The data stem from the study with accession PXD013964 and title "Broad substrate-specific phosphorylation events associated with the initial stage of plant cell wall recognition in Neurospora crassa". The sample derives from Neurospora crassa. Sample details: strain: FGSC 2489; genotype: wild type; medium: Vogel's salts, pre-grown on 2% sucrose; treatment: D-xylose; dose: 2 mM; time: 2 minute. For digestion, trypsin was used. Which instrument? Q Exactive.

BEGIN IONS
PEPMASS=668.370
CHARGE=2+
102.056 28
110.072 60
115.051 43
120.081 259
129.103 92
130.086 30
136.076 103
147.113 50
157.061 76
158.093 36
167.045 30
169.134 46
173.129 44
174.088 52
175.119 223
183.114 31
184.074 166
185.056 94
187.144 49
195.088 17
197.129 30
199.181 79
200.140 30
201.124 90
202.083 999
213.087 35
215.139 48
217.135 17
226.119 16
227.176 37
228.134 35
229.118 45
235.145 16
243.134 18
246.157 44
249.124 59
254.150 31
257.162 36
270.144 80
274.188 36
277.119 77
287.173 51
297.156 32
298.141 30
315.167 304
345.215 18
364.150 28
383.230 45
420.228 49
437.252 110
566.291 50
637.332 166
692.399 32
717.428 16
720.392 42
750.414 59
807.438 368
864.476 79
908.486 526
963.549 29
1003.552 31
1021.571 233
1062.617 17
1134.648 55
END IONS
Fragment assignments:
- b(2), 202.083
- y(8), 908.486
- y(7), 807.438
- b(3), 315.167
- y(9), 1021.571
- y(1), 175.119
- b(2)-H2O, 184.074
- y(5), 637.332
- y(3), 437.252
- imm Y, 136.076
- b(2)-NH3, 185.056
- int(LL-CO), 199.181
- y(6), 750.414
- y(10), 1134.648
- a(2), 174.088
- a(3), 287.173
- y(4), 566.291
- int(LT-CO), 187.144
- y(3)-NH3, 420.228
- int(LT), 215.139
- int(LL), 227.176
- y(2)-NH3, 257.162
- y(1)-NH3, 158.093
- y(2), 274.188
- int(NL), 228.134
- b(3)-H2O, 297.156
- y(9)-H2O, 1003.552
- int(NL-CO), 200.140
- int(LT-H2O), 197.129
- b(3)-NH3, 298.141
- int(AEY), 364.150
- imm E, 102.056
Top candidate: SNLLTGLAEYVR, secure, 99%
Modifications: none
Elemental formula: C59H98N16O19
Share of listed intensity explained: 73%
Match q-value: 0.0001
Measured neutral mass: 1334.725 Da
Order taken from the database: S1-N2